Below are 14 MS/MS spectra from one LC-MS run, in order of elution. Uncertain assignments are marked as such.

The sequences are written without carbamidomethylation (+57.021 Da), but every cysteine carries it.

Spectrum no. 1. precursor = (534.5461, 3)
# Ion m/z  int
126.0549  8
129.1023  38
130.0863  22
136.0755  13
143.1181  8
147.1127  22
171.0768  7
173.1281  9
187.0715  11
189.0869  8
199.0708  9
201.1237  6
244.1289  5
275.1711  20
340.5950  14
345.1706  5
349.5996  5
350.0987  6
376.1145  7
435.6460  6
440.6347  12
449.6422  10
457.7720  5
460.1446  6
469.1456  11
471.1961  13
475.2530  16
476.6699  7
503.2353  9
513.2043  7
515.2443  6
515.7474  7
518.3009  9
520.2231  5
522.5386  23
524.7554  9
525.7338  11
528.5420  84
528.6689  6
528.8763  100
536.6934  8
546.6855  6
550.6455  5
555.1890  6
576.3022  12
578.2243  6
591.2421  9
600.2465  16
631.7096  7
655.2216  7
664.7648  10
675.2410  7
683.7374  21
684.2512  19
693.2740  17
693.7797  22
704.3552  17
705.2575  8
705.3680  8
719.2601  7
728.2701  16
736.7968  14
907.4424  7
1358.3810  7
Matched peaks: precursor-NH3^3+ = 528.8763, precursor-H2O^3+ = 528.5420, y1-H2O = 129.1023, y1-NH3 = 130.0863, y1 = 147.1127, y15^2+ M+1 = 693.7797, y3 = 275.1711, y8 = 704.3552, y15^2+ = 693.2740, y5 = 475.2530, y13^2+ = 600.2465, y16-NH3^2+ = 728.2701, y16^2+ = 736.7968, y6 = 576.3022, internal-GE = 187.0715, y14^2+ = 664.7648, b2-H2O = 199.0708, y13-H2O^2+ = 591.2421, a2 = 189.0869, y2-NH3 = 201.1237, internal-ATA = 244.1289
Proposed sequence: ESGEGAEAEGATAEGAK with a calcium ion in place of two protons (+37.947 Da) (unlocalised)
Posterior probability: 90%
Next best: n/a

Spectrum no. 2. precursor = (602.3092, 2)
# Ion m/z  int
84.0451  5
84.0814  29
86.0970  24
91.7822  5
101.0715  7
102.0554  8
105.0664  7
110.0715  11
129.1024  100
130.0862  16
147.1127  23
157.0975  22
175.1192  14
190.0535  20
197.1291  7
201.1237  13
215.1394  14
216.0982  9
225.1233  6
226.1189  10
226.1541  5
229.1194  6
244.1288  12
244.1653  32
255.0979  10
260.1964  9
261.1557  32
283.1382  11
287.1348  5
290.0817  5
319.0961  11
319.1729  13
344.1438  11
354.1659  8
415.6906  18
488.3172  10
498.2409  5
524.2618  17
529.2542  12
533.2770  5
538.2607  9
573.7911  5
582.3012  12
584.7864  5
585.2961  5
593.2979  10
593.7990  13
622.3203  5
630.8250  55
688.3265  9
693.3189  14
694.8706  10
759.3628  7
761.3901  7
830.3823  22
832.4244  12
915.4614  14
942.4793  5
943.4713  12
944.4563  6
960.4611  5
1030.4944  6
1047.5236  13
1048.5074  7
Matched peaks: a2 = 129.1024, y2 = 261.1557, imm. K-NH3 = 84.0814, imm. L/I = 86.0970, y1 = 147.1127, b2 = 157.0975, b8 = 830.3823, b8^2+ = 415.6906, y9^2+ = 524.2618, y1-NH3 = 130.0862, a9 = 915.4614, b7 = 693.3189, y9 = 1047.5236, precursor-NH3^2+ = 593.7990, b10^2+ = 529.2542, b9 = 943.4713, b3 = 244.1288, y7 = 832.4244, imm. H = 110.0715, precursor-H2O^2+ = 593.2979, b3-H2O = 226.1189, internal-SQ = 216.0982, y6 = 761.3901, imm. Q = 101.0715, y9-NH3 = 1030.4944, y10^2+ = 573.7911, internal-SQA = 287.1348, imm. Q-NH3 = 84.0451, y8-H2O = 942.4793
Proposed sequence: GVSQAVEHINK plus a sodium ion in place of a proton (+21.982 Da), site not determined
Posterior probability: 90%
Next best: n/a

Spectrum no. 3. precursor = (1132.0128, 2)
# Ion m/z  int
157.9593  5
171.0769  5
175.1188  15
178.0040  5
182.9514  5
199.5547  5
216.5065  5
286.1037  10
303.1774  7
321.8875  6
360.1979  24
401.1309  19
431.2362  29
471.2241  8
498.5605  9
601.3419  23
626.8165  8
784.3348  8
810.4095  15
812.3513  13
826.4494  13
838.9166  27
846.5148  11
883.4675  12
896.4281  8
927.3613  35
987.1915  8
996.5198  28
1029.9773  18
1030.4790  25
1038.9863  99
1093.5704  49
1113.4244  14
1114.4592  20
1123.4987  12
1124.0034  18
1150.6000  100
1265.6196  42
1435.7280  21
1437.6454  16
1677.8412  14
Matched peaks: y12 = 1150.6000, y22^2+ = 1038.9863, y11 = 1093.5704, y13 = 1265.6196, y4 = 431.2362, y10 = 996.5198, y18^2+ = 838.9166, y22-NH3^2+ = 1030.4790, y3 = 360.1979, y6 = 601.3419, y15 = 1435.7280, internal-P[Oxidation]GDD = 401.1309, precursor-NH3^2+ M+1 = 1124.0034, y22-H2O^2+ = 1029.9773, y17^2+ = 810.4095, y1 = 175.1188, b12 = 1113.4244, y8 = 826.4494, y9 = 883.4675, precursor-NH3^2+ = 1123.4987, internal-P[Oxidation]GD = 286.1037, y19^2+ = 896.4281, y2 = 303.1774, internal-P[Oxidation]G = 171.0769
Proposed sequence: GEP[Oxidation]GDDGPSGLDGPP[Oxidation]GPQGLAGQR
Posterior probability: 70%
Next best: n/a

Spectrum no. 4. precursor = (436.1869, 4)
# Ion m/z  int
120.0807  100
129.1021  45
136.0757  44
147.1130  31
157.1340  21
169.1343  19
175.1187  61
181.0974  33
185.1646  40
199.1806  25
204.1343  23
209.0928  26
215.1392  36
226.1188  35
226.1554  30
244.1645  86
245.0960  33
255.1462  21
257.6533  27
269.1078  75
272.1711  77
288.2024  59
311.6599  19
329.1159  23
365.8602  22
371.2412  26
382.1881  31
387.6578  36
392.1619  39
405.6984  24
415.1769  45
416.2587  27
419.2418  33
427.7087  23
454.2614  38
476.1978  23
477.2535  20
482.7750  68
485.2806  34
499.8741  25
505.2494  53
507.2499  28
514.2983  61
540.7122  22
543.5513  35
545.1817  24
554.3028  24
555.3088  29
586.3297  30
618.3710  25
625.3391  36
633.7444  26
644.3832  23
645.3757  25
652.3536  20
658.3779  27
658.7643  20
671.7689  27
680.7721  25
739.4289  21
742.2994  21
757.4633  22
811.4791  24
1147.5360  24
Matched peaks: y2 = 244.1645, y1-H2O = 129.1021, y14^3+ = 543.5513, b3 = 382.1881, y1 = 147.1130, y2-H2O = 226.1554, y12-H2O^2+ = 671.7689, b11^2+ = 633.7444, y13^3+ = 499.8741, y12^2+ = 680.7721, b8^2+ = 476.1978, b9^2+ = 540.7122
Proposed sequence: LMHMADTIEEGTMPK with a calcium ion in place of two protons (+37.947 Da) (unlocalised)
Posterior probability: 90%
Next best: n/a

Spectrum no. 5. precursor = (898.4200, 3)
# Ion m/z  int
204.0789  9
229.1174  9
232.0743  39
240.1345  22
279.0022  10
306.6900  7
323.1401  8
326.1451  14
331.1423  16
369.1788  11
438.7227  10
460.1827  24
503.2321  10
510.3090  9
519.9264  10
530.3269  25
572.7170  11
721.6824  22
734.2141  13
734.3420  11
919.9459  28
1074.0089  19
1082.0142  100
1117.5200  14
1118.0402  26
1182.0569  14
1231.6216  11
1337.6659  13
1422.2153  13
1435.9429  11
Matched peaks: y22^2+ = 1082.0142, b2 = 232.0743, y5 = 530.3269, b4 = 460.1827, b3 = 331.1423, internal-PGGN = 326.1451, y23^2+ = 1117.5200, y24^2+ = 1182.0569, internal-VE = 229.1174, a2 = 204.0789
Proposed sequence: ACVEAPGGNPICSLHDQGAGGN[Deamidated]GNVLK
Posterior probability: 50%
Next best: n/a

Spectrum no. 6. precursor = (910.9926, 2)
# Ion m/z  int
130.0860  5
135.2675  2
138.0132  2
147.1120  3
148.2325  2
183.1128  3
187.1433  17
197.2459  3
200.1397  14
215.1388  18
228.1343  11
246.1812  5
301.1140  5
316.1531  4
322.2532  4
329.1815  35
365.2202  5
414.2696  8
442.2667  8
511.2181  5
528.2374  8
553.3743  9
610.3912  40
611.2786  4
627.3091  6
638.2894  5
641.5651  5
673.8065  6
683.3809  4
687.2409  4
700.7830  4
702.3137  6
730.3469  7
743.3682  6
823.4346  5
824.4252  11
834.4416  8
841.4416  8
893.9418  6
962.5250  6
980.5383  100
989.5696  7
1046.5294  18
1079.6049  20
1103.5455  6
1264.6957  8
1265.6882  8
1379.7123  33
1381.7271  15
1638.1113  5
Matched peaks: y10 = 980.5383, y6 = 610.3912, b3 = 329.1815, y14 = 1379.7123, y11 = 1079.6049, b2 = 215.1388, a2 = 187.1433, internal-LN-CO = 200.1397, internal-LN = 228.1343, y5 = 553.3743, a4 = 414.2696, y13 M+1 = 1265.6882, b8 = 841.4416, b4 = 442.2667, y13 = 1264.6957, y10-H2O = 962.5250, y1-NH3 = 130.0860, b8-H2O = 823.4346, internal-GPPL = 365.2202, y2 = 246.1812, internal-N[Deamidated]GQ = 301.1140, y1 = 147.1120
Proposed sequence: TLNIN[Deamidated]GQVPTGDGPPLVK
Posterior probability: 98%
Next best: n/a
Modified residues: deamidation on N5; Explained intensity: 69%

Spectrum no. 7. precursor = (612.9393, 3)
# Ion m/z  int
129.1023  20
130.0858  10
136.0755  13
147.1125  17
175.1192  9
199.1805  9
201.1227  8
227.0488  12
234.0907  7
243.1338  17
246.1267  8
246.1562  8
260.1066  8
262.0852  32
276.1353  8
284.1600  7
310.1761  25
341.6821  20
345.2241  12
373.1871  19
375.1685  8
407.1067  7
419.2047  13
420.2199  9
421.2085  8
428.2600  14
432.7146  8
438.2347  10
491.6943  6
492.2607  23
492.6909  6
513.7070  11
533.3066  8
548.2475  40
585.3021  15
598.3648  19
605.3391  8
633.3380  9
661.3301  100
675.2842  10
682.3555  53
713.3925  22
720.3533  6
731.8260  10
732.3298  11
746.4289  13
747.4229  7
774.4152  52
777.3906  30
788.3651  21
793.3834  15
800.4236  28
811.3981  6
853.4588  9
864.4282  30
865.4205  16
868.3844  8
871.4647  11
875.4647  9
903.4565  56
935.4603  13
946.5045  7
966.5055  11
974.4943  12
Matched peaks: y5 = 682.3555, b2 = 262.0852, y2 = 310.1761, y13^2+ = 788.3651, y1-H2O = 129.1023, y5^2+ = 341.6821, internal-PFQ = 373.1871, y1 = 147.1125, y6-H2O = 793.3834, y4 = 585.3021, imm. Y = 136.0755, y12^2+ M+1 = 732.3298, y11^2+ = 675.2842, y1-NH3 = 130.0858, y3 = 438.2347, y12^2+ = 731.8260, y14^2+ = 868.3844, y3-NH3 = 421.2085, b3 = 375.1685, a2 = 234.0907, y6 = 811.3981
Proposed sequence: TCLLNETGDEPFQYK and a sodium ion in place of a proton (+21.982 Da), position not fixed by the fragments
Posterior probability: 90%
Next best: n/a

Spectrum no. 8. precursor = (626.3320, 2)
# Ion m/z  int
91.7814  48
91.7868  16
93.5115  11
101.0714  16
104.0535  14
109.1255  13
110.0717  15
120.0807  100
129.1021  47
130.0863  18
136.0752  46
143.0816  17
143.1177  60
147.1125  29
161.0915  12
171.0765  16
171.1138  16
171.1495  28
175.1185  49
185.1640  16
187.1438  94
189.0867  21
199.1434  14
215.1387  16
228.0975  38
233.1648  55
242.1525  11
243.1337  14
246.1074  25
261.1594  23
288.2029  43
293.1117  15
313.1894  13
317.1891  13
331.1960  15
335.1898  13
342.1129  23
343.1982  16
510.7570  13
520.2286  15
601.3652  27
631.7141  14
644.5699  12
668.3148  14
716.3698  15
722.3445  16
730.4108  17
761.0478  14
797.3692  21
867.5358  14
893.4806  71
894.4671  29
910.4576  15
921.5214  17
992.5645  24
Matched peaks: y7 = 893.4806, y1 = 175.1185, imm. Y = 136.0752, y2 = 288.2029, b3-H2O = 228.0975, y5 = 601.3652, b3 = 246.1074, b2 = 189.0867, y6 = 730.4108, b2-H2O = 171.0765, b7 = 722.3445, a2 = 161.0915
Proposed sequence: STGIYEALELR
Posterior probability: 99%
Next best: n/a
Modified residues: none; Explained intensity: 27%; Specificity: one end was not made by the enzyme

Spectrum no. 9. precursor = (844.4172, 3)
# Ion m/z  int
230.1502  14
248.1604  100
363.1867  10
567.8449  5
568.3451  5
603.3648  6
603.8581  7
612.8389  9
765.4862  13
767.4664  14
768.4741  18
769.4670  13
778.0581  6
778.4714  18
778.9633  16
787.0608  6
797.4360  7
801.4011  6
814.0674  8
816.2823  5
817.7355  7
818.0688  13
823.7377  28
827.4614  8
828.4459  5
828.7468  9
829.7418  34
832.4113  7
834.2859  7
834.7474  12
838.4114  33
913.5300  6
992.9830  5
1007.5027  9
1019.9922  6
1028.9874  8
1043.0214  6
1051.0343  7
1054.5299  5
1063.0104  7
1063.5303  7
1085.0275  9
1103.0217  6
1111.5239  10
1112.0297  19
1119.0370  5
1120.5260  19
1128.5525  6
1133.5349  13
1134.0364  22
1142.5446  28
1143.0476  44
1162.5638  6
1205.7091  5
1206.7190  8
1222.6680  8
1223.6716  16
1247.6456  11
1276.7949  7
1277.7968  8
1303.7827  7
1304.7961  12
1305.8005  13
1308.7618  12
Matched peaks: y2 = 248.1604, b21^2+ M+1 = 1143.0476, precursor-H2O^3+ = 838.4114, b21^2+ = 1142.5446, b21-NH3^2+ = 1134.0364, y14^2+ = 778.4714, y2-H2O = 230.1502, y14-H2O^2+ = 769.4670, b21-H2O^2+ = 1133.5349, y3 = 363.1867, b20^2+ = 1085.0275, y19^2+ = 1051.0343, y22^3+ = 801.4011, y9 = 913.5300
Proposed sequence: EATESFASDPILYRPVAVALDTK, carrying a calcium ion in place of two protons (+37.947 Da) at an undetermined site
Posterior probability: 40%
Next best: n/a

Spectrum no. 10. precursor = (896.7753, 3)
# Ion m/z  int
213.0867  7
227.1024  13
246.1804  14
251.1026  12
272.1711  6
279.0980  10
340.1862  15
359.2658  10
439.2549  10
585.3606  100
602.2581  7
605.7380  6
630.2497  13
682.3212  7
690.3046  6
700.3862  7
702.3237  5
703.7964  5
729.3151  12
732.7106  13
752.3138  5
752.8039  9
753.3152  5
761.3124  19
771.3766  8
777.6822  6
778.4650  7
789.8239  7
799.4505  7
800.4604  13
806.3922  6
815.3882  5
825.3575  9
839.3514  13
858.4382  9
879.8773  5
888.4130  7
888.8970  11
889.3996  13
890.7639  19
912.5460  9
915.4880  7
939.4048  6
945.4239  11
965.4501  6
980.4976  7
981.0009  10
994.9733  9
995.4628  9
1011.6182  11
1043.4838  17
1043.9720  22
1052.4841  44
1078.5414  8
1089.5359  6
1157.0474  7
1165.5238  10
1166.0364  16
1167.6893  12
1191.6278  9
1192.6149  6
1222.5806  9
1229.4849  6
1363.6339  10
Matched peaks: y5 = 585.3606, b19^2+ = 1052.4841, b19-NH3^2+ = 1043.9720, precursor-H2O^3+ = 890.7639, b13^2+ = 761.3124, b9 = 1043.4838, internal-PEL = 340.1862, y2 = 246.1804, b15^2+ = 839.3514, b5 = 630.2497, b16^2+ M+1 = 889.3996, internal-PE = 227.1024, y11 = 1167.6893, b6 = 729.3151, a2 = 251.1026, b17^2+ = 945.4239, y9 = 1011.6182, b16^2+ = 888.8970, y18^2+ M+1 = 981.0009, b2 = 279.0980, b21^2+ = 1165.5238, y3 = 359.2658, internal-PELV = 439.2549, b18^2+ = 994.9733, b13-NH3^2+ = 752.8039, y8 = 912.5460, b14^2+ = 789.8239, a5 = 602.2581, y18^2+ = 980.4976, y7 = 799.4505, internal-DP = 213.0867, y6 = 700.3862, b10^2+ = 605.7380, b12^2+ = 703.7964, b13-H2O^2+ = 752.3138, b16-H2O^2+ = 879.8773
Proposed sequence: DYVDHVSQVEPVDGVVLVDPELVK with a calcium ion in place of two protons (+37.947 Da) (unlocalised)
Posterior probability: 90%
Next best: n/a

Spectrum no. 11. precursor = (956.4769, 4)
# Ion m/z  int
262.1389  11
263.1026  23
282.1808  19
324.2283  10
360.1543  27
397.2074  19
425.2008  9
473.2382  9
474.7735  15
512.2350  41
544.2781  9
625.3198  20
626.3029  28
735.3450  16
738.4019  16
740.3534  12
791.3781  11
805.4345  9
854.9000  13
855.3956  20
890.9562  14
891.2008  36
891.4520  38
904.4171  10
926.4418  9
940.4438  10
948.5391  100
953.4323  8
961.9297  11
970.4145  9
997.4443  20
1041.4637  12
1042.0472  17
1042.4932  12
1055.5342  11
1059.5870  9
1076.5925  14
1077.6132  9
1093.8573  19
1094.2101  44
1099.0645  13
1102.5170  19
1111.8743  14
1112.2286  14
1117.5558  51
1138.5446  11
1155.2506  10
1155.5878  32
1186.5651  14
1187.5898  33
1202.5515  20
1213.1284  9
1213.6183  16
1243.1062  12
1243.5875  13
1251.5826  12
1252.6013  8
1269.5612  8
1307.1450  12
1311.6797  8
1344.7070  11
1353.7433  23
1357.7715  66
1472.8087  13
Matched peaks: y8 = 948.5391, y12 = 1357.7715, y31^3+ = 1117.5558, y4 = 512.2350, y33^4+ M+2 = 891.4520, y33^4+ M+1 = 891.2008, y33^3+ = 1187.5898, y21^2+ = 1155.5878, b3 = 360.1543, b2 = 263.1026, b11 = 1202.5515, y5 = 625.3198, internal-PIAN[Deamidated] = 397.2074, internal-PIA = 282.1808, y30^3+ = 1093.8573, y6 = 738.4019, y8^2+ = 474.7735, y9 = 1076.5925, y33^4+ = 890.9562, y13 = 1472.8087, y20^2+ = 1099.0645, y29^3+ = 1055.5342, y2 = 262.1389, internal-PLL = 324.2283, y32^3+ = 1155.2506, y14^2+ = 805.4345, b4 = 473.2382, y9-NH3 = 1059.5870, y22^2+ = 1213.1284, y3 = 425.2008, b5 = 544.2781, b9-NH3 = 970.4145
Proposed sequence: DFPIAN[Deamidated]GDRQSPVDIDTATAQHDPALQPLLISYDK
Posterior probability: 85%
Next best: n/a
Modified residues: deamidation on N6; Explained intensity: 62%

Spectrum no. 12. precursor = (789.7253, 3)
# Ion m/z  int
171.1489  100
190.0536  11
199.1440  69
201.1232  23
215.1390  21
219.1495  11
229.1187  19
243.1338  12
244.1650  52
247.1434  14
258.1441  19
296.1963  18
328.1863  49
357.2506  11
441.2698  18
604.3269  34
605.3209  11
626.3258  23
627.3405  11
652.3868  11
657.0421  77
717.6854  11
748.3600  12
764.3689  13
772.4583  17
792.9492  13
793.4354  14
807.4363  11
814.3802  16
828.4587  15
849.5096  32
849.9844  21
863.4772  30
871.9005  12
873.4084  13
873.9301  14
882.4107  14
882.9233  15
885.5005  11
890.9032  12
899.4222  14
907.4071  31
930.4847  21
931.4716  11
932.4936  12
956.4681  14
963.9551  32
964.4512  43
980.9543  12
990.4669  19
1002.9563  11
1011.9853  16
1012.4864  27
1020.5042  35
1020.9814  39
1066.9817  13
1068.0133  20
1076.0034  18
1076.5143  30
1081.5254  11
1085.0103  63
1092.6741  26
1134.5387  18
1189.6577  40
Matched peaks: a2 = 171.1489, b2 = 199.1440, y19^2+ = 1085.0103, b3 = 328.1863, y17^2+ M+1 = 964.4512, y18^2+ = 1020.5042, y5 = 604.3269, y17^2+ = 963.9551, y16^2+ = 907.4071, y19-NH3^2+ = 1076.5143, y18-NH3^2+ M+1 = 1012.4864, y2-H2O = 258.1441, b4 = 441.2698, y19-H2O^2+ = 1076.0034, y20^2+ = 1134.5387, y18-NH3^2+ = 1011.9853, y14^2+ = 814.3802, y15^2+ = 871.9005
Proposed sequence: VVELLADIVQNSSLEDSQIEK with a calcium ion in place of two protons (+37.947 Da) (unlocalised)
Posterior probability: 40%
Next best: n/a

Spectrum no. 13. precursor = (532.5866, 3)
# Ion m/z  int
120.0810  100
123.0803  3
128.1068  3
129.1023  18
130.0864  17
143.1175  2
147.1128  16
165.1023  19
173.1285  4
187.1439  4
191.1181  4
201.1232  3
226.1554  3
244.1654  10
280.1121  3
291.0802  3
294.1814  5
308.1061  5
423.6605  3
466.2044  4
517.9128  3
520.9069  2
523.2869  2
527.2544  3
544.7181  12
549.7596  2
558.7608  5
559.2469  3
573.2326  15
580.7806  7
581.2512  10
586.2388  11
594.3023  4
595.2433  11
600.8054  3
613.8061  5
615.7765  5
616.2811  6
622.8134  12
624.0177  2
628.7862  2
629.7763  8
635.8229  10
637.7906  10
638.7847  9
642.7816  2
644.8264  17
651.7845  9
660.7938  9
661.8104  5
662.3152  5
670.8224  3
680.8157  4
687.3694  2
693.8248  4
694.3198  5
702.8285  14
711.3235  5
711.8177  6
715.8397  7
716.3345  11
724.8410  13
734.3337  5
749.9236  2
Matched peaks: imm. F = 120.0810, y1-H2O = 129.1023, y11^2+ = 644.8264, y1-NH3 = 130.0864, y1 = 147.1128, y12^2+ = 724.8410, y12-NH3^2+ = 716.3345, y11-H2O^2+ = 635.8229, y12-H2O^2+ = 715.8397, y2 = 294.1814, b2 = 308.1061, y10^2+ = 594.3023, a2 = 280.1121
Proposed sequence: FCTGLTQIETLFK, carrying a calcium ion in place of two protons (+37.947 Da) at an undetermined site
Posterior probability: 40%
Next best: n/a

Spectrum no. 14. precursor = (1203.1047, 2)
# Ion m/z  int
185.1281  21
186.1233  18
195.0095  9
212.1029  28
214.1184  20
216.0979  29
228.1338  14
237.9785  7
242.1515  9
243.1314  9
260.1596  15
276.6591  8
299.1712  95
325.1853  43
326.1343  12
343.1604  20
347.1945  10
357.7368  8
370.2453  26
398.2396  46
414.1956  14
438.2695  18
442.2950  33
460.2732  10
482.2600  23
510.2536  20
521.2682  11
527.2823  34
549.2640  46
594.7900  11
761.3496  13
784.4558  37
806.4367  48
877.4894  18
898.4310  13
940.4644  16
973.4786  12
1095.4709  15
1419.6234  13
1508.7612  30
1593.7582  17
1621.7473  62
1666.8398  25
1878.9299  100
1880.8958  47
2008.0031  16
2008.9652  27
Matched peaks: none made
Proposed sequence: not identified

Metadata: Species: Mus musculus. The sample: material: retina; genotype: wild type; health: healthy; time: postnatal day 38; setting: dark rearing to postnatal day 28, then cyclic light rearing for 9 days; sex: female. For digestion, trypsin was used. Instrument and fragmentation method: Q Exactive, HCD.